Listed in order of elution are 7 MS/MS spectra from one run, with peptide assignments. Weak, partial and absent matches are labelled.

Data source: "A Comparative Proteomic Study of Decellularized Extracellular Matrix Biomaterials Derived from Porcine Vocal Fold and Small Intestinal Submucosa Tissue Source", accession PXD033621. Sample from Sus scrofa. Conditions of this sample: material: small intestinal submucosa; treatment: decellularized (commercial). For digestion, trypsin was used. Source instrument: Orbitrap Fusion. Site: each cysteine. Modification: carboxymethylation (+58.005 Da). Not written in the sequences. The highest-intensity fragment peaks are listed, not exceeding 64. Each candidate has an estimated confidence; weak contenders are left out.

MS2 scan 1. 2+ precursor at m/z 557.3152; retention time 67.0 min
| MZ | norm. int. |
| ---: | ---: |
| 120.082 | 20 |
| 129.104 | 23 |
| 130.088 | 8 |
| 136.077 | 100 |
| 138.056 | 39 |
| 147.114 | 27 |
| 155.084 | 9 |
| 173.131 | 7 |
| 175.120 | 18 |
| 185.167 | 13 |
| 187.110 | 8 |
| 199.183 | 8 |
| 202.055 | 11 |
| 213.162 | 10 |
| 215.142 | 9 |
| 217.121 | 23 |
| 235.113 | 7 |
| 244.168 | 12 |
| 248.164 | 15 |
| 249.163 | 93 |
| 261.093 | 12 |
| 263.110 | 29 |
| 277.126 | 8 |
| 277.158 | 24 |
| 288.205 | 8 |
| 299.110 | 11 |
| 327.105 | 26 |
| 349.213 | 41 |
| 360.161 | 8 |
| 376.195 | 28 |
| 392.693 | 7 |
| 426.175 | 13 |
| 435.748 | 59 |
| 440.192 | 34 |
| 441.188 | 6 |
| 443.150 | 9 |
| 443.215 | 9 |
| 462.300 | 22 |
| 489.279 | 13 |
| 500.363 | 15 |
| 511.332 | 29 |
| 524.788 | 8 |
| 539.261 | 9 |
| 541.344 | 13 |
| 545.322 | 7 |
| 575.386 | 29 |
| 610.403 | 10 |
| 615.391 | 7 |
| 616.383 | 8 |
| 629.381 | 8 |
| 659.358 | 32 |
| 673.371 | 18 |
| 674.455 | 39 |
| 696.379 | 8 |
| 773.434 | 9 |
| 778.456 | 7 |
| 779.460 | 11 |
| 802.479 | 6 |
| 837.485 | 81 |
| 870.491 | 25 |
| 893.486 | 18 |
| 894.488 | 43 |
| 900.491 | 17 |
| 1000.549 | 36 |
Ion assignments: 147.114 y1, 248.164 y2, 349.213 y3, 462.300 y4, 575.386 y5, 674.455 y6, 837.485 y7, 1000.549 y8, 277.158 b2, 440.192 b3, 539.261 b4, 129.104 y1-H2O, 130.088 y1-NH3, 249.163 a2, 185.167 int(VL-CO), 213.162 int(VL), 215.142 int(IT), 235.113 int(M[+31.9898]V-CO), 263.110 int(M[+31.9898]V), 299.110 int(YM[+31.9898]-CO), 327.105 int(YM[+31.9898]), 376.195 int(M[+31.9898]VL), 426.175 int(YM[+31.9898]V), 489.279 int(M[+31.9898]VLI), 136.077 immonium Y
Likeliest peptide: LYM[+31.9898]VLITTK [very likely]
Precursor mass error: +0.6 ppm
Intensity explained: 56%
Bond coverage: 8 of 8

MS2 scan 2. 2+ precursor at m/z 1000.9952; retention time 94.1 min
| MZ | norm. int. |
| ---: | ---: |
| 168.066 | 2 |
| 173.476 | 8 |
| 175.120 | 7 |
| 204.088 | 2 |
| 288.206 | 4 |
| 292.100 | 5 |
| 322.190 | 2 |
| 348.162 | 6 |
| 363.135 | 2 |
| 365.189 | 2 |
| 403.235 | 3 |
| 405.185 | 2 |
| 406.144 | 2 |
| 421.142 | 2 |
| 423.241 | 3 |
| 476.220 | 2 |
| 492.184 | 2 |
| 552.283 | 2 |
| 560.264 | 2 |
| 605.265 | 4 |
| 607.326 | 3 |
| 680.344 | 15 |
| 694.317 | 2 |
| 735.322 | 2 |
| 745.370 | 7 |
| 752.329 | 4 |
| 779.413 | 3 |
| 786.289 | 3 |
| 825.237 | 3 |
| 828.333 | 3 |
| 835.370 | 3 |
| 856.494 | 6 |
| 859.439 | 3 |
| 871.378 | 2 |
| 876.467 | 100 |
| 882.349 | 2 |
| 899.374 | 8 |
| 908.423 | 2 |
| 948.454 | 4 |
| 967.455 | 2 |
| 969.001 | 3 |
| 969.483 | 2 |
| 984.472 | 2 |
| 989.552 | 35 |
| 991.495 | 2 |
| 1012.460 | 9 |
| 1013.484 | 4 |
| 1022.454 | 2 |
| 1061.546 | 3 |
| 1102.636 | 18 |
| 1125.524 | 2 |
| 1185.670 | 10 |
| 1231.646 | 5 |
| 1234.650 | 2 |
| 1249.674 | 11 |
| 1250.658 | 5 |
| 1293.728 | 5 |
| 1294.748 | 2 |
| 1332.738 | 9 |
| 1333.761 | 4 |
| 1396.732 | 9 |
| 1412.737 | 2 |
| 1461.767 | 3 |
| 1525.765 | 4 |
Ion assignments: 175.120 y1, 322.190 y2, 423.241 y3, 552.283 y4, 680.344 y6, 779.413 y7, 876.467 y8, 989.552 y9, 1102.636 y10, 1249.674 y11, 1396.732 y12, 348.162 b3, 476.220 b4, 605.265 b5, 752.329 b6, 899.374 b7, 1012.460 b8, 859.439 y8-NH3, 1185.670 y11-CH4SO, 1231.646 y11-H2O, 1332.738 y12-CH4SO, 835.370 b7-CH4SO, 882.349 b7-NH3, 948.454 b8-CH4SO, 1061.546 b9-CH4SO, 871.378 a7, 969.001 parent-CH4SO++, 292.100 int(M[+31.9898]Q), 363.135 int(AM[+31.9898]Q), 421.142 int(M[+31.9898]QE), 492.184 int(AM[+31.9898]QE)
Likeliest peptide: LAM[+31.9898]QEFM[+15.9949]ILPVGAETFR [very likely]
Precursor mass error: +0.6 ppm
Intensity explained: 74%
Bond coverage: 13 of 16

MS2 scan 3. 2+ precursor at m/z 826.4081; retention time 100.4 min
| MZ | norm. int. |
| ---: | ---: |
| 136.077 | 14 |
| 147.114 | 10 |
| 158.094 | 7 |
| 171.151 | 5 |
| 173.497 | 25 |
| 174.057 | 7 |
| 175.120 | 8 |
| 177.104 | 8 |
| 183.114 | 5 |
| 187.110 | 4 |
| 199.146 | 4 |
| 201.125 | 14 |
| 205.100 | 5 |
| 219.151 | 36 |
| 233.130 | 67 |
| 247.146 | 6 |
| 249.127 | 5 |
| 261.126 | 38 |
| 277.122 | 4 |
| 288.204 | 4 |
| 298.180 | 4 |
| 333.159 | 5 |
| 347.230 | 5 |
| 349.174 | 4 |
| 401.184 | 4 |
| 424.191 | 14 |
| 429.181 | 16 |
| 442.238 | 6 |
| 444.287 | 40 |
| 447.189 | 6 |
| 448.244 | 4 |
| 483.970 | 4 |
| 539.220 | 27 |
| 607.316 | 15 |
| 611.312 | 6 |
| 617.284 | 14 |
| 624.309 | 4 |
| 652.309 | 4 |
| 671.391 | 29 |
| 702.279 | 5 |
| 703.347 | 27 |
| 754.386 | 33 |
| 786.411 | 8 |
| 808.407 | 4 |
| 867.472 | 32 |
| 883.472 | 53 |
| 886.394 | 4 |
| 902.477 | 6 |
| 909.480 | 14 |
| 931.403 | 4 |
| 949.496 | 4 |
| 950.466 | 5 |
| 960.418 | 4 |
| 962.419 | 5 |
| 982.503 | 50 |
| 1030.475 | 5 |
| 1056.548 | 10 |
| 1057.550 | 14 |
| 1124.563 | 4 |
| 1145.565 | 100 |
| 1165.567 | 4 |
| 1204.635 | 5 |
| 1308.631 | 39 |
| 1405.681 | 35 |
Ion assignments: 147.114 y1, 347.230 y3, 444.287 y4, 607.316 y5, 754.386 y6, 867.472 y7, 982.503 y8, 1145.565 y9, 1308.631 y10, 1405.681 y11, 703.347 y11++, 247.146 b2, 219.151 a2, 183.114 int(SL-H2O), 201.125 int(SL), 233.130 int(PY-CO), 261.126 int(PY), 298.180 int(PSL), 424.191 int(PYY), 539.220 int(PYYD), 136.077 immonium Y
Likeliest peptide: FVPYYDLFM[+31.9898]PSLK [very likely]
Precursor mass error: +0.8 ppm
Intensity explained: 63%
Bond coverage: 10 of 12

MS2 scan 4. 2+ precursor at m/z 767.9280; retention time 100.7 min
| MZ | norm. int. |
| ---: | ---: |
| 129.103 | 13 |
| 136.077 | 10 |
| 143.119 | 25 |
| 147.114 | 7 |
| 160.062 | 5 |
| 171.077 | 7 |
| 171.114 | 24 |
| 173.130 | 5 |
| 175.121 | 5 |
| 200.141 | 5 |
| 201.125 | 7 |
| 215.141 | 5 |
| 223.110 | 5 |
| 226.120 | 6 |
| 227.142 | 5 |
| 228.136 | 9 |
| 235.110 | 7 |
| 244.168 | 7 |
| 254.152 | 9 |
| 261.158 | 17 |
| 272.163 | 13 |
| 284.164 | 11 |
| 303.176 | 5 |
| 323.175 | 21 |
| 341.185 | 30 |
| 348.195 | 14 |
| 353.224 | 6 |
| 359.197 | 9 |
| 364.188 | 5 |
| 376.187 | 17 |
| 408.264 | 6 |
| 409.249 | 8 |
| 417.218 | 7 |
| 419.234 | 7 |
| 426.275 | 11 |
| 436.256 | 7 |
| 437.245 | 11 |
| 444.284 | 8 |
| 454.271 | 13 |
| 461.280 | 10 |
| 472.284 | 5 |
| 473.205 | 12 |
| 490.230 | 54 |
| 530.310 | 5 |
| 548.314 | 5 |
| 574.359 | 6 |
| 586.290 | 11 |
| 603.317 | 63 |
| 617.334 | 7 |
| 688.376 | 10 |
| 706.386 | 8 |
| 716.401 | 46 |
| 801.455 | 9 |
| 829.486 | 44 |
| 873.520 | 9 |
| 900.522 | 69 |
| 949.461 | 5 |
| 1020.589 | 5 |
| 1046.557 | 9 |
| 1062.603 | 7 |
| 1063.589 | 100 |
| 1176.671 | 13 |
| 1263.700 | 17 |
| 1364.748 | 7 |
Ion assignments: 147.114 y1, 261.158 y2, 376.187 y3, 490.230 y4, 603.317 y5, 716.401 y6, 829.486 y7, 900.522 y8, 1063.589 y9, 1176.671 y10, 1263.700 y11, 1364.748 y12, 171.114 b2, 272.163 b3, 359.197 b4, 472.284 b5, 706.386 b7, 129.103 y1-H2O, 473.205 y4-NH3, 586.290 y5-NH3, 1046.557 y9-NH3, 254.152 b3-H2O, 341.185 b4-H2O, 454.271 b5-H2O, 617.334 b6-H2O, 688.376 b7-H2O, 801.455 b8-H2O, 143.119 a2, 244.168 a3, 444.284 a5, 173.130 int(SL-CO), 200.141 int(LN-CO), 201.125 int(SL), 215.141 int(LT), 228.136 int(LN), 235.110 int(YA), 348.195 int(LYA), 364.188 int(SLY), 461.280 int(LYAL), 136.077 immonium Y
Likeliest peptide: GLTSLYALILNN[+0.9840]NK [very likely]; alternatively GLTSLYALILNNN[+0.9840]K [long shot]
The fragments leave the site open.
Precursor mass error: +0.8 ppm
Intensity explained: 81%
Bond coverage: 12 of 13
Source protein: Asporin (ASPN, A0A8D1VZA0)
Residues: 114-127

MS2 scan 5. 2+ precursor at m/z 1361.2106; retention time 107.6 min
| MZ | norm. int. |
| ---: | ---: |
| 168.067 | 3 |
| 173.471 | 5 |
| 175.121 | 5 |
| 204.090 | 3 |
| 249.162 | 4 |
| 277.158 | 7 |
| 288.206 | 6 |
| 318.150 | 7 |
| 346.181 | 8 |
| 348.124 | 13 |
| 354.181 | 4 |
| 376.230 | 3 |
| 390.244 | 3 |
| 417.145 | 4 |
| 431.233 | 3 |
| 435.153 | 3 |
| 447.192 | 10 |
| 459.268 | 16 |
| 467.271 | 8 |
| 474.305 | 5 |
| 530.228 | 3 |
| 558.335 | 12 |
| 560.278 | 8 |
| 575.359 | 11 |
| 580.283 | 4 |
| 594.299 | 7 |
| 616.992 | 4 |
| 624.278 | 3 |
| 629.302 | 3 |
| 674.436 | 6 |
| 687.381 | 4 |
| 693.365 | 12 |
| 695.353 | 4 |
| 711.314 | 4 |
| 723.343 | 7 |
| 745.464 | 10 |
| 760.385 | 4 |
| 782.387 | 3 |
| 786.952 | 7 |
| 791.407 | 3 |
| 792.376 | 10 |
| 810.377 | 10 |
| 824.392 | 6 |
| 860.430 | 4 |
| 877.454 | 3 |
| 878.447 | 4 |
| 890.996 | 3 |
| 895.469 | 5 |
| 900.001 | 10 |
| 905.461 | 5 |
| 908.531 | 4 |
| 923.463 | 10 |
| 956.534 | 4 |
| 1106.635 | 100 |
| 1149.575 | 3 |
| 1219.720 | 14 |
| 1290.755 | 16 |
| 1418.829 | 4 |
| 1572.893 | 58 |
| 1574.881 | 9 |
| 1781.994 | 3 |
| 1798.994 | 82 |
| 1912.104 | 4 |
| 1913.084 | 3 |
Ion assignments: 175.121 y1, 288.206 y2, 474.305 y4, 575.359 y5, 745.464 y7, 908.531 y8, 1106.635 y10, 1219.720 y11, 1290.755 y12, 1418.829 y13, 1572.893 y15, 786.952 y15++, 1798.994 y17, 900.001 y17++, 956.534 y18++, 277.158 b2, 376.230 b3, 594.299 b4, 723.343 b5, 810.377 b6, 923.463 b7, 558.335 y5-NH3, 890.996 y17-H2O++, 249.162 a2, 695.353 a5, 895.469 a7, 318.150 int(VW[+31.9898]), 348.124 int(W[+31.9898]E), 354.181 int(PGQA), 417.145 int(W[+31.9898]ES-H2O), 431.233 int(LVW[+31.9898]), 435.153 int(W[+31.9898]ES), 447.192 int(VW[+31.9898]E), 467.271 int(PGQAI), 560.278 int(LVW[+31.9898]E), 580.283 int(PEPGQA)
Likeliest peptide: YLVW[+31.9898]ESLPEPGQAIPTYAVTSVLR [very likely]
Precursor mass error: +0.2 ppm
Intensity explained: 77%
Bond coverage: 17 of 23

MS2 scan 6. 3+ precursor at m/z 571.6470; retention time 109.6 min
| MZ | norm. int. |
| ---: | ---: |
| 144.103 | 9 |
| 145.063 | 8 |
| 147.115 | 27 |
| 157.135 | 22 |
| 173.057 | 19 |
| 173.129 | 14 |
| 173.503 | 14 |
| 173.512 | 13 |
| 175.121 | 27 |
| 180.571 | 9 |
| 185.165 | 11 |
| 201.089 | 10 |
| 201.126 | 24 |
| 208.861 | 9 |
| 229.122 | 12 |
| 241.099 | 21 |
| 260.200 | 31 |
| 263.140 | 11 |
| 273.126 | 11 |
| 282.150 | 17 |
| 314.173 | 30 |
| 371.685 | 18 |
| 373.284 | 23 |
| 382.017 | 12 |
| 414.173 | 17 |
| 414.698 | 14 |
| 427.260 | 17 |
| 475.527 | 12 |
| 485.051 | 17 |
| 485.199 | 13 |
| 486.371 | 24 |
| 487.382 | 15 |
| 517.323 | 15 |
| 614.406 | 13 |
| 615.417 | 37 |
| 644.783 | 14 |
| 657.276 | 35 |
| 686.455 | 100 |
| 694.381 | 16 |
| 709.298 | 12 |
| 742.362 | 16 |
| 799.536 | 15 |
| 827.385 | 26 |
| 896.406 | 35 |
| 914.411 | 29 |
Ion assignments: 147.115 y1, 260.200 y2, 373.284 y3, 486.371 y4, 615.417 y5, 686.455 y6, 799.536 y7, 173.057 b2, 657.276 b6, 827.385 b8, 914.411 b9, 896.406 b9-H2O, 145.063 a2, 173.129 int(SL-CO), 201.089 int(AE), 201.126 int(SL), 314.173 int(LAE), 427.260 int(LAEI)
Likeliest peptide: DGALH[+15.9949]M[+15.9949]IGSLAEILLK [likely]

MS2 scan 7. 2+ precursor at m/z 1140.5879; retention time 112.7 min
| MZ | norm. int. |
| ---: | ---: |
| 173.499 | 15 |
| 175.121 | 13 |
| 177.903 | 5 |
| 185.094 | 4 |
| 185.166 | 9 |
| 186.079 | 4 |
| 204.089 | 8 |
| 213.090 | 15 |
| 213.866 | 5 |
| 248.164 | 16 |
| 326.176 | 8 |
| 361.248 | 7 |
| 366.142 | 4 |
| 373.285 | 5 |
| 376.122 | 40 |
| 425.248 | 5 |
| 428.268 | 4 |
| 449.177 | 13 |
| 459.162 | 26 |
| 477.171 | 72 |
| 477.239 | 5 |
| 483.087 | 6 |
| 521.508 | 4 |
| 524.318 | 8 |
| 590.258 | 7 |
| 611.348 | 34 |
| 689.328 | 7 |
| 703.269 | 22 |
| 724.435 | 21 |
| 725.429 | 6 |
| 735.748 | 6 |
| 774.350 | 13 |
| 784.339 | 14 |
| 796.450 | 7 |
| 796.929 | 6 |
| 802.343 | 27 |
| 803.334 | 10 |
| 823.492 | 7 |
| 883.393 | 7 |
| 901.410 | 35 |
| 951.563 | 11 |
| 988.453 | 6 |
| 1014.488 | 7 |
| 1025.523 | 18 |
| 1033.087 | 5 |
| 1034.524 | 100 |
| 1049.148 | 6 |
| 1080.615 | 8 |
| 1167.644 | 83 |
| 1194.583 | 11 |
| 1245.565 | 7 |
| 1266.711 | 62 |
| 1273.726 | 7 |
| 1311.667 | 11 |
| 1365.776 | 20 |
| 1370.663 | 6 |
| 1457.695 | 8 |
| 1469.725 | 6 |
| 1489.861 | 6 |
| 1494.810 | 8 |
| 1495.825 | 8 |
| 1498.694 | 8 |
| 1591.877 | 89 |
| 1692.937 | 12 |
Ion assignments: 248.164 y2, 361.248 y3, 524.318 y4, 611.348 y5, 724.435 y6, 823.492 y7, 951.563 y8, 1080.615 y9, 1167.644 y10, 1266.711 y11, 1365.776 y12, 1494.810 y13, 1591.877 y14, 796.450 y14++, 1692.937 y15, 1034.524 y18++, 425.248 b4, 689.328 b6, 1014.488 b9, 1457.695 b13, 1025.523 y18-H2O++, 185.166 a2, 185.094 int(PD-CO), 213.090 int(PD), 326.176 int(PEV), 376.122 int(PDM[+31.9898]), 477.171 int(PDM[+31.9898]T), 703.269 int(PDM[+31.9898]TPE), 1495.825 y13 13C
Likeliest peptide: LVPDM[+31.9898]TPEVVSEQVISYLTK [very likely]
Precursor mass error: +0.3 ppm
Intensity explained: 68%
Bond coverage: 16 of 19